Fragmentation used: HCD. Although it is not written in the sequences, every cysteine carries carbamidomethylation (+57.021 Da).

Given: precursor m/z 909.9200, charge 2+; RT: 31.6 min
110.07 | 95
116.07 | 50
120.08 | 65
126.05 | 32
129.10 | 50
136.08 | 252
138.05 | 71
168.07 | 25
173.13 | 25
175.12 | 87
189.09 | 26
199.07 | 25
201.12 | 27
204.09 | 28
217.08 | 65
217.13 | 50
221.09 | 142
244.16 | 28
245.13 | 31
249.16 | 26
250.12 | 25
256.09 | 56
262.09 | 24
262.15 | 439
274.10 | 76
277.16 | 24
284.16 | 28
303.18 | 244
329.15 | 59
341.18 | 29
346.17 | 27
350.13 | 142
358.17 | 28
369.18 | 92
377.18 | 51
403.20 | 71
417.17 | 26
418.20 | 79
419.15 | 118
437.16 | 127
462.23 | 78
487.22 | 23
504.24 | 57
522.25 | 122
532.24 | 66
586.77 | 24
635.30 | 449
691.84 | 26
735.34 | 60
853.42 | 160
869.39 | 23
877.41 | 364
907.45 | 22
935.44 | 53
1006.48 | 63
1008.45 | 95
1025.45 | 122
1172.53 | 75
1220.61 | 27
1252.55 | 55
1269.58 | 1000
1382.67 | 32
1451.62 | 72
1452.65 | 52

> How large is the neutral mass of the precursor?
Neutral mass: 1817.825 Da; formula: (m/z − 1.00728) × 2.

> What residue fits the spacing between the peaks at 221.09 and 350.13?
The step is 129.04; glutamate (E) has residue mass 129.04 and matches it.

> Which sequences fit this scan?
  YGESLPFGDNSFKDSR 99%

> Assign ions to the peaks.
175.12: y_1
262.15: y_2
377.18: y_3
853.42: y_7
1025.45: y_9
1172.53: y_10
586.77: y_10²⁺
1269.58: y_11
635.30: y_11²⁺
1382.67: y_12
691.84: y_12²⁺
221.09: b_2
350.13: b_3
437.16: b_4
245.13: y_2-NH3
1252.55: y_11-NH3
419.15: b_4-H2O
532.24: b_5-H2O
173.13: int. SL-CO
189.09: int. ES-CO
199.07: int. ES-H2O
201.12: int. SL
217.08: int. ES
256.09: int. GES-H2O
274.10: int. GES
417.17: int. PFGD
120.08: imm F
136.08: imm Y